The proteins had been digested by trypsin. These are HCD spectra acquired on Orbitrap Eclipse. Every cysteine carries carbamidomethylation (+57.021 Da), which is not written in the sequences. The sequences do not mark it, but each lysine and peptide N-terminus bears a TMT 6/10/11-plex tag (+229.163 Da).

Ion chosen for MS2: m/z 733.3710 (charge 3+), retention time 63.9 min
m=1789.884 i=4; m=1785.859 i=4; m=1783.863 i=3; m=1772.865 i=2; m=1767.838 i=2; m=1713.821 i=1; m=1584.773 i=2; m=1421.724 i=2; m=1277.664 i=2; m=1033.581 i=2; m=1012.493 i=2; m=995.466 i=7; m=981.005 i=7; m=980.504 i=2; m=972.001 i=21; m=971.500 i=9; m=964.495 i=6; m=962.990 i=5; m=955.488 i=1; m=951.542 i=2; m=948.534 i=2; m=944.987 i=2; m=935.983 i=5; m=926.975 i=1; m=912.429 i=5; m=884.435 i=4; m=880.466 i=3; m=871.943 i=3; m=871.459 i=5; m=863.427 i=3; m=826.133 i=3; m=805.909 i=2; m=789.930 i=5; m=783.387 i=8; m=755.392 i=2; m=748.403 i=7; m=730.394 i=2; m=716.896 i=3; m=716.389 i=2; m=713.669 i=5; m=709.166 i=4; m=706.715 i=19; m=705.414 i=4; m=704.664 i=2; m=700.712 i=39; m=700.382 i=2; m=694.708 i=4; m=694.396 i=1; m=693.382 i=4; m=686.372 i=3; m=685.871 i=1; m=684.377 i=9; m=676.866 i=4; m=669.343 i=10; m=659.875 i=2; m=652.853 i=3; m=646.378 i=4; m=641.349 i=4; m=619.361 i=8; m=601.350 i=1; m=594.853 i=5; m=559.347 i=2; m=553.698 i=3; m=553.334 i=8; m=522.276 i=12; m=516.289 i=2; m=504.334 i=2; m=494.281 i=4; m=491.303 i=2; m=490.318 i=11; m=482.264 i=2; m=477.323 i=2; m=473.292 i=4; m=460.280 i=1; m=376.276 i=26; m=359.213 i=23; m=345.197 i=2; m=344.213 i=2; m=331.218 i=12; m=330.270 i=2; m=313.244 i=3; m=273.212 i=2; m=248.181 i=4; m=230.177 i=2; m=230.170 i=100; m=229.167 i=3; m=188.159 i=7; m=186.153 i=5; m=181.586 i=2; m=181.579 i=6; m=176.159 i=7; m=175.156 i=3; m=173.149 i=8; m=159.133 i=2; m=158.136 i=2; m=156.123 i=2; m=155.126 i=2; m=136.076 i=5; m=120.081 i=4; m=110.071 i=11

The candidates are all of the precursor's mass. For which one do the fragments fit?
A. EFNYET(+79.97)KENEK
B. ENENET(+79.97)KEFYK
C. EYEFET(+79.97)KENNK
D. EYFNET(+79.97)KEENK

The answer is D, EYFNET(+79.97)KEENK.

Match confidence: very strong, 99%
Fragment annotation:
Imm-F: 120.081
Imm-Y: 136.076
intact tag: 230.170
a(1): 331.218
b(1): 359.213
y(1): 376.276
y(2)-NH3: 473.292
y(2): 490.318
a(2): 494.281
b(2): 522.276
y(5) 2+: 553.334
y(6)-H3PO4 2+: 594.853
y(3)-H2O: 601.350
y(3): 619.361
a(3): 641.349
b(3): 669.343
b(7)-H3PO4 2+: 676.866
precursor-H3PO4 3+: 700.712
y(8)-H3PO4 2+: 716.389
y(8)-H3PO4 2+ isotope: 716.896
y(4)-H2O: 730.394
y(4): 748.403
a(4): 755.392
b(4): 783.387
y(9)-H3PO4 2+: 789.930
b(9)-H3PO4 2+: 805.909
y(10)-H3PO4 2+: 871.459
a(5): 884.435
b(5): 912.429
b(6)-H3PO4: 995.466